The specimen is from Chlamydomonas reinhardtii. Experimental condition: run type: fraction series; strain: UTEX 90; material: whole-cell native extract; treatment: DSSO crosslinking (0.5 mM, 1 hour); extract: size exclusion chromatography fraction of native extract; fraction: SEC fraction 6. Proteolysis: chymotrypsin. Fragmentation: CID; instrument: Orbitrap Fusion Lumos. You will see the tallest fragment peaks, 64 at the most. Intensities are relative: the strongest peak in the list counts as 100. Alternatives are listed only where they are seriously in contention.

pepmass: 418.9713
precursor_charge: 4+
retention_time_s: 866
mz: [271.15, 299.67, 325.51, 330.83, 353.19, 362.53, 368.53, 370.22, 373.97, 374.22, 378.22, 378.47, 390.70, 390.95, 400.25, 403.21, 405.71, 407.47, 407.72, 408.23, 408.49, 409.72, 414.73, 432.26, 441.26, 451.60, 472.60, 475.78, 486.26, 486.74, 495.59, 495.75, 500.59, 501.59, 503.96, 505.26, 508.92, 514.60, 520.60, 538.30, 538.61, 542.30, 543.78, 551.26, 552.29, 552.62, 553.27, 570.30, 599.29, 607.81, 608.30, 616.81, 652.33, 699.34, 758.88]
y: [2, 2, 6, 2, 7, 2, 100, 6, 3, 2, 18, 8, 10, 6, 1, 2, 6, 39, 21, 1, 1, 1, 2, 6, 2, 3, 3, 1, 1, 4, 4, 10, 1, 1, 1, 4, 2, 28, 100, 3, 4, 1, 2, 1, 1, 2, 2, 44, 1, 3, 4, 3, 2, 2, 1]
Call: RNVAEERAGRKC[+57.0215]GGL - 0.99
Calculated mass: 1671.8587 Da | Precursor error: -1.6 ppm | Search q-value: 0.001 | Source protein: Ribosomal protein L15 (CHLRE_02g091100v5, A0A2K3E189) | Measured neutral mass: 1671.856 Da
What each peak is:
271.15: b2
325.51: y9³⁺
353.19: b3-NH3
368.53: y10³⁺
370.22: b3
409.72: y8²⁺
441.26: b4
495.59: b13³⁺
514.60: b14³⁺
542.30: a5
543.78: y10-NH3²⁺
552.29: y10²⁺
553.27: b5-NH3
570.30: b5
607.81: y11-H2O²⁺
608.30: y11-NH3²⁺
616.81: y11²⁺
652.33: y12²⁺
699.34: b6
758.88: y14²⁺